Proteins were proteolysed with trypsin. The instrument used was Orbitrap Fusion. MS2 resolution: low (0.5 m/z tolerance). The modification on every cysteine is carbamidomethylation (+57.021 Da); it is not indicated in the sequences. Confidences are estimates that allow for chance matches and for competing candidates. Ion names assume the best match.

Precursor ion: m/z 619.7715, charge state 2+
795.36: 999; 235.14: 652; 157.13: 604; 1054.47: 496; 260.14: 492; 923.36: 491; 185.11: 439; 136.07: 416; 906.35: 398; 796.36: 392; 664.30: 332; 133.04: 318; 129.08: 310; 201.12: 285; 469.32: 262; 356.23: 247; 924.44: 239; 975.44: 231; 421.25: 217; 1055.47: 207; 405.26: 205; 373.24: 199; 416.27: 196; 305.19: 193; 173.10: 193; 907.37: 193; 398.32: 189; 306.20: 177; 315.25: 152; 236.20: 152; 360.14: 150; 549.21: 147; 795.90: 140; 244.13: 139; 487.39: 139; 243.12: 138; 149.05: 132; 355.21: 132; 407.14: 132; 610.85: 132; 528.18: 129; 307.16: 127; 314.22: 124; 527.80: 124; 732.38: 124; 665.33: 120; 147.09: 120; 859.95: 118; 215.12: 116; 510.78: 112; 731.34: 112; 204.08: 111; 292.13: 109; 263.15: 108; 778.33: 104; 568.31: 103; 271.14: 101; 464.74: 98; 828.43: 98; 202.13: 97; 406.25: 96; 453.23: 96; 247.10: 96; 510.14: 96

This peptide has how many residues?
Residues: 10.

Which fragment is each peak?
m/z 147.09: y1 +K
m/z 307.16: y2 +C
m/z 421.25: y3 +N
m/z 549.21: y4 +Q
m/z 664.30: y5 +D
m/z 795.36: y6 +M
m/z 398.32: y6^2
m/z 923.36: y7 +Q
m/z 1054.47: y8 +M
m/z 527.80: y8^2
m/z 185.11: b2 +AL
m/z 129.08: y1-H2O
m/z 778.33: y6-NH3
m/z 906.35: y7-NH3
m/z 157.13: a2
m/z 416.27: a4
m/z 610.85: p-H2O^2
m/z 665.33: y5 M+1
m/z 907.37: y7-NH3 M+1
m/z 924.44: y7 M+1
m/z 1055.47: y8 M+1

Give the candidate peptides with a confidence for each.
ALMQMDQNCK, confident